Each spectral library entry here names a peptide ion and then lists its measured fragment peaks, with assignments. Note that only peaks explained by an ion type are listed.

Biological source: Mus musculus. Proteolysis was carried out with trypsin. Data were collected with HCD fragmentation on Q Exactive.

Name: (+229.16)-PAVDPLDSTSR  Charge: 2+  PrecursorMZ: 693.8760
{112.09, 8%} = immonium R-NH3
{158.09, 13%} = y1-NH3
{175.12, 31%} = y1
{230.17, 99%} = whole tag
{245.12, 10%} = y2-NH3
{262.15, 4%} = y2
{326.17, 13%} = DPL internal
{370.26, 11%} = a2
{398.26, 35%} = b2
{432.22, 7%} = y4-H2O
{433.20, 4%} = y4-NH3
{450.23, 86%} = y4
{469.33, 8%} = a3
{497.33, 23%} = b3
{548.23, 3%} = y5-NH3
{565.26, 4%} = y5
{612.36, 95%} = b4
{709.41, 4%} = b5
{757.38, 8%} = y7-H2O
{758.37, 5%} = y7-NH3
{775.39, 100%} = y7
{822.49, 4%} = b6
{937.52, 11%} = b7
ID confidence: confident

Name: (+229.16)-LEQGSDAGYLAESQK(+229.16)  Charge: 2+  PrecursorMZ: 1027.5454
{136.08, 3%} = immonium Y
{230.17, 100%} = whole tag
{315.26, 13%} = a1
{343.25, 28%} = b1
{376.28, 34%} = y1
{444.30, 5%} = a2
{472.30, 26%} = b2
{504.33, 3%} = y2
{591.37, 21%} = y3
{600.36, 11%} = b3
{720.41, 5%} = y4
{842.42, 3%} = b6-NH3
{859.43, 22%} = b6
{987.49, 5%} = b8
{1195.65, 5%} = y9
{1196.66, 6%} = y9 13C
ID confidence: confident

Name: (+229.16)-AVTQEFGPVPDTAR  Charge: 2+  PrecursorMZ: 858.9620
{101.07, 3%} = immonium Q
{112.09, 6%} = immonium R-NH3
{120.08, 8%} = immonium F
{158.09, 10%} = y1-NH3
{173.09, 5%} = TA internal
{175.12, 37%} = y1
{213.09, 9%} = PD internal
{230.17, 100%} = whole tag
{246.16, 7%} = y2
{273.21, 31%} = a1
{301.21, 68%} = b1
{314.13, 9%} = PDT internal
{347.20, 70%} = y3
{372.28, 17%} = a2
{385.17, 3%} = PDTA internal
{400.28, 34%} = b2
{473.33, 7%} = a3
{483.31, 6%} = b3-H2O
{501.32, 13%} = b3
{542.26, 9%} = y5-NH3
{559.28, 13%} = y5
{601.39, 3%} = a4
{629.38, 14%} = b4
{730.43, 7%} = a5
{755.40, 7%} = y7
{758.42, 27%} = b5
{812.43, 9%} = y8
{850.45, 3%} = parent-NH3^2
{877.50, 3%} = a6
{905.50, 10%} = b6
{959.49, 14%} = y9
{962.51, 18%} = b7
{1130.65, 3%} = a9
{1158.64, 3%} = b9
{1317.65, 8%} = y12
{1318.64, 8%} = y12 13C
ID confidence: confident

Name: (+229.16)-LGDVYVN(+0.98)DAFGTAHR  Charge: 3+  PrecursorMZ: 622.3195
{110.07, 17%} = immonium H
{112.09, 2%} = immonium R-NH3
{120.08, 43%} = immonium F
{136.08, 100%} = immonium Y
{158.09, 8%} = y1-NH3
{159.08, 3%} = GT internal
{175.12, 50%} = y1
{203.07, 2%} = N(+0.98)D-CO internal
{209.10, 4%} = AH internal
{215.10, 7%} = DV internal
{230.17, 16%} = whole tag
{231.06, 7%} = N(+0.98)D internal
{235.14, 10%} = VY-CO internal
{263.14, 4%} = VY internal
{295.15, 6%} = y2-NH3
{302.10, 3%} = N(+0.98)DA internal
{312.18, 6%} = y2
{315.26, 3%} = a1
{330.13, 7%} = VN(+0.98)D internal
{343.25, 6%} = b1
{367.17, 3%} = GTAH internal
{383.22, 6%} = y3
{400.28, 5%} = b2
{484.26, 7%} = y4
{515.30, 88%} = b3
{523.27, 5%} = y5-H2O
{541.28, 33%} = y5
{586.38, 6%} = a4
{614.37, 73%} = b4
{671.33, 2%} = y6-NH3
{688.35, 19%} = y6
{749.44, 10%} = a5
{759.39, 10%} = y7
{777.44, 46%} = b5
{874.41, 4%} = y8
{989.45, 7%} = y9
{1089.53, 3%} = b8-NH3
{1106.56, 4%} = b8
ID confidence: confident